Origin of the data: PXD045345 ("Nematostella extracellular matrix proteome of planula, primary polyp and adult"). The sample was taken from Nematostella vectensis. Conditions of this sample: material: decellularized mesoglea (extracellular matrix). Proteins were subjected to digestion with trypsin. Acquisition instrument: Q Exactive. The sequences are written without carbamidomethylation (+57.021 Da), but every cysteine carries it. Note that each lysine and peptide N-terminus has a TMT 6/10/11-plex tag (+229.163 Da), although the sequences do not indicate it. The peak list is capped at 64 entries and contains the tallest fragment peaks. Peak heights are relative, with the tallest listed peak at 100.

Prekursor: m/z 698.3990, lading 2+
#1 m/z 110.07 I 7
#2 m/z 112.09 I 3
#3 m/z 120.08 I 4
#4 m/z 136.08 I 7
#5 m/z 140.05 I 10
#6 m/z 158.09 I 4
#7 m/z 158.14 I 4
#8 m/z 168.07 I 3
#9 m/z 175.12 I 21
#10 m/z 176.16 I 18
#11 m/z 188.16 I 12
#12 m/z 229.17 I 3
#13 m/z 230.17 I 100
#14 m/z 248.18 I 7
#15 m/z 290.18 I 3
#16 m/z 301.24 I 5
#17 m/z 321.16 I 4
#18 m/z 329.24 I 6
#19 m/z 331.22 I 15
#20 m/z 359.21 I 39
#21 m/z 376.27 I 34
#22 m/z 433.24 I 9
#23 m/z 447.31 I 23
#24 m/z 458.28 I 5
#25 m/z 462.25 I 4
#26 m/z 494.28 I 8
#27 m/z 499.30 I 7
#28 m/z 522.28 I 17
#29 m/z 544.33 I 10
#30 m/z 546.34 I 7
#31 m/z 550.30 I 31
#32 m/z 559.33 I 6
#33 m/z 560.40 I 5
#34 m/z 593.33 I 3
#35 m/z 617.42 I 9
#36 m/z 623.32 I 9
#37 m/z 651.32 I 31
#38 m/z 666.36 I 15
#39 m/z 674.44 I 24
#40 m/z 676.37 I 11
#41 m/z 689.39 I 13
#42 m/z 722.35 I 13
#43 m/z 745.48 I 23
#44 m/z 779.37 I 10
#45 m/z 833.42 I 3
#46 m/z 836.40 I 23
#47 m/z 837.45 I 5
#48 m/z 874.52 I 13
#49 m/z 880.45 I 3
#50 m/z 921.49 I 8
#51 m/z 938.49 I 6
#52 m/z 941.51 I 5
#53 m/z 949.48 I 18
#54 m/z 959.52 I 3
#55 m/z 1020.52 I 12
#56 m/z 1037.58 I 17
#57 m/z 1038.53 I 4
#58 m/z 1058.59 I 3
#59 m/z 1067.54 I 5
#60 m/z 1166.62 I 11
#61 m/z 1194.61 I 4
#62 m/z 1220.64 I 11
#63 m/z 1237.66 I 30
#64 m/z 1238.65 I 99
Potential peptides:
#1 EYEAGGIAK, almost certain
Chemical formula: C57[13C]8H104N12[15N]2O19
Monoisotopic mass: 1394.7811 Da
Precursor error: +1.7 ppm
Share of listed intensity explained: 53%
Backbone bonds with an ion: 8 of 8
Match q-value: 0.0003
Taxon: Nematostella vectensis
Neutral mass: 1394.783 Da
Residues whose order the peaks leave open: none
Annotated peaks:
#1 m/z 110.07 I 7 "?"
#2 m/z 112.09 I 3 "?"
#3 m/z 120.08 I 4 "?"
#4 m/z 136.08 I 7 "imm(Y)"
#5 m/z 140.05 I 10 "?"
#6 m/z 158.09 I 4 "?"
#7 m/z 158.14 I 4 "?"
#8 m/z 168.07 I 3 "?"
#9 m/z 175.12 I 21 "?"
#10 m/z 176.16 I 18 "?"
#11 m/z 188.16 I 12 "?"
#12 m/z 229.17 I 3 "?"
#13 m/z 230.17 I 100 "cleaved tag"
#14 m/z 248.18 I 7 "?"
#15 m/z 290.18 I 3 "?"
#16 m/z 301.24 I 5 "?"
#17 m/z 321.16 I 4 "?"
#18 m/z 329.24 I 6 "?"
#19 m/z 331.22 I 15 "a1+"
#20 m/z 359.21 I 39 "b1+"
#21 m/z 376.27 I 34 "y1+"
#22 m/z 433.24 I 9 "?"
#23 m/z 447.31 I 23 "y2+"
#24 m/z 458.28 I 5 "?"
#25 m/z 462.25 I 4 "?"
#26 m/z 494.28 I 8 "a2+"
#27 m/z 499.30 I 7 "?"
#28 m/z 522.28 I 17 "b2+"
#29 m/z 544.33 I 10 "?"
#30 m/z 546.34 I 7 "?"
#31 m/z 550.30 I 31 "?"
#32 m/z 559.33 I 6 "?"
#33 m/z 560.40 I 5 "y3+"
#34 m/z 593.33 I 3 "?"
#35 m/z 617.42 I 9 "y4+"
#36 m/z 623.32 I 9 "a3+"
#37 m/z 651.32 I 31 "b3+"
#38 m/z 666.36 I 15 "?"
#39 m/z 674.44 I 24 "y5+"
#40 m/z 676.37 I 11 "?"
#41 m/z 689.39 I 13 "precursor-H2O++"
#42 m/z 722.35 I 13 "b4+"
#43 m/z 745.48 I 23 "y6+"
#44 m/z 779.37 I 10 "b5+"
#45 m/z 833.42 I 3 "?"
#46 m/z 836.40 I 23 "b6+"
#47 m/z 837.45 I 5 "?"
#48 m/z 874.52 I 13 "y7+"
#49 m/z 880.45 I 3 "?"
#50 m/z 921.49 I 8 "a7+"
#51 m/z 938.49 I 6 "?"
#52 m/z 941.51 I 5 "?"
#53 m/z 949.48 I 18 "b7+"
#54 m/z 959.52 I 3 "?"
#55 m/z 1020.52 I 12 "b8+"
#56 m/z 1037.58 I 17 "y8+"
#57 m/z 1038.53 I 4 "?"
#58 m/z 1058.59 I 3 "?"
#59 m/z 1067.54 I 5 "?"
#60 m/z 1166.62 I 11 "?"
#61 m/z 1194.61 I 4 "?"
#62 m/z 1220.64 I 11 "?"
#63 m/z 1237.66 I 30 "?"
#64 m/z 1238.65 I 99 "?"